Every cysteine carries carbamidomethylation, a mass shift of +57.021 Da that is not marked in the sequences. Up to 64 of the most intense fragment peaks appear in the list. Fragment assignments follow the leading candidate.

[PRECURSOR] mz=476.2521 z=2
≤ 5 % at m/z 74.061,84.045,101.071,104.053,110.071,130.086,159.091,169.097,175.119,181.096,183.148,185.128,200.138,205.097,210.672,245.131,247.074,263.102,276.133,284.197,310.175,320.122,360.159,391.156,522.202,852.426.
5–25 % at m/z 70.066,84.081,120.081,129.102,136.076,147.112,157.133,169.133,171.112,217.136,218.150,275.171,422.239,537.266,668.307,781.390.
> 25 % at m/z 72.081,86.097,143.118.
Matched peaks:
72.08,immonium V
84.08,immonium K-NH3
86.10,immonium L/I
104.05,immonium M
120.08,immonium F
129.10,y(1)-H2O
130.09,y(1)-NH3
143.12,a(2)
147.11,y(1)
157.13,AL-CO internal
171.11,b(2)
185.13,AL internal
200.14,y(2)-H2O
205.10,FG internal
217.14,LM-CO internal
218.15,y(2)
245.13,LM internal
247.07,MD internal
263.10,DF internal
275.17,y(3)
276.13,FGA internal
284.20,b(3)
320.12,DFG internal
360.16,LMD internal
422.24,y(4)
537.27,y(5)
668.31,y(6)
781.39,y(7)
852.43,y(8)
First choice: VALMDFGAK (99%)
Modifications: none
Calculated mass: 950.4895 Da
Share of listed intensity explained: 89%
Backbone bonds with an ion: 8 of 8
Order taken from the database: none

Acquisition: Cleaved with trypsin. Recorded on Q Exactive HF.